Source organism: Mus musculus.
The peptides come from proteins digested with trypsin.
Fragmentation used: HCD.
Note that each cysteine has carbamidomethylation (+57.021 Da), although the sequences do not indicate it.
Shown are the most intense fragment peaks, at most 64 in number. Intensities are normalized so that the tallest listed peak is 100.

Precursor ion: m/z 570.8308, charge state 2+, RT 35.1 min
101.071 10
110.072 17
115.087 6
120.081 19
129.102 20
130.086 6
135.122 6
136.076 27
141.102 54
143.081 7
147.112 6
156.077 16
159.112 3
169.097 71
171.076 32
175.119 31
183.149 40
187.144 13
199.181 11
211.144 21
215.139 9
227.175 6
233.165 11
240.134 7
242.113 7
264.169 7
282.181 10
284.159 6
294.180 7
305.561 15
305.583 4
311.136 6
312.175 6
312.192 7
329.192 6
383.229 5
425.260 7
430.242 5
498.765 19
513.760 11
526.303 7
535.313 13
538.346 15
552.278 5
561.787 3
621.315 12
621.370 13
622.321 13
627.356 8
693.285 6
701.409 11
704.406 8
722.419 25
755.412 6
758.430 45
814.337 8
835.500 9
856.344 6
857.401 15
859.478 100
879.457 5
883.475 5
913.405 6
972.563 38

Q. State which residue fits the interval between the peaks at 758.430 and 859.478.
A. Observed difference: 101.048. Matching residue: threonine (T). Residue mass: 101.048.

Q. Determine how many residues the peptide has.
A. The peptide is 10 residues long.

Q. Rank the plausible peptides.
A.
  APITGYIIRH (confidence 99%)

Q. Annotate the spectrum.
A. 156.077 = y1, 312.175 = y2, 425.260 = y3, 538.346 = y4, 701.409 = y5, 758.430 = y6, 859.478 = y7, 430.242 = y7 2+, 972.563 = y8, 535.313 = y9 2+, 169.097 = b2, 282.181 = b3, 383.229 = b4, 526.303 = y9-H2O 2+, 264.169 = b3-H2O, 141.102 = a2, 183.149 = int. PI-CO, 187.144 = int. IT-CO, 199.181 = int. II-CO, 211.144 = int. PI, 215.139 = int. IT, 227.175 = int. II, 294.180 = int. PIT-H2O, 312.192 = int. PIT, 110.072 = imm. H, 136.076 = imm. Y

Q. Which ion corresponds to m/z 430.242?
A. Peak m/z 430.242 -> y7 2+: the last 7 residues (TGYIIRH), charge 2+.

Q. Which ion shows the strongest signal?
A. The ion y7 accounts for m/z 859.478: the last 7 residues (TGYIIRH), charge 1+.